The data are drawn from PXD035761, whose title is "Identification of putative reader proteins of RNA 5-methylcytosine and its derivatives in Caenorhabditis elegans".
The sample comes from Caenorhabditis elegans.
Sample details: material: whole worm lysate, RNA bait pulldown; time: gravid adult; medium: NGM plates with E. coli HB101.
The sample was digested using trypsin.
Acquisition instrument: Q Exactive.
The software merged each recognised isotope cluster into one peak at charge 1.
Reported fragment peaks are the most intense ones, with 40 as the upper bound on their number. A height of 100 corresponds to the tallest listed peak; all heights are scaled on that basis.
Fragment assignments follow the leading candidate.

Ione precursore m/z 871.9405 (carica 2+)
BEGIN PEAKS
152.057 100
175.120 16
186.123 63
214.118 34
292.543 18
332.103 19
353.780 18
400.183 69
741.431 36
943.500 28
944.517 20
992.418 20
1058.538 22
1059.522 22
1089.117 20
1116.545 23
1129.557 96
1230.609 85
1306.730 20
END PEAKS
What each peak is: y1 at 175.12, y6 at 741.43, y8 at 943.50, y9 at 1058.54, y10 at 1129.56, y11 at 1230.61, b2 at 214.12, b4 at 400.18, a2 at 186.12
Interpretation: NVADITADMAPVIQER 99%
Mods: none | Elemental formula: C73H123N21O26S | Explained intensity: 62% | Cleavages seen: 8 of 15 | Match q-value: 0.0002 | Organism: Caenorhabditis elegans | Neutral mass: 1741.866 Da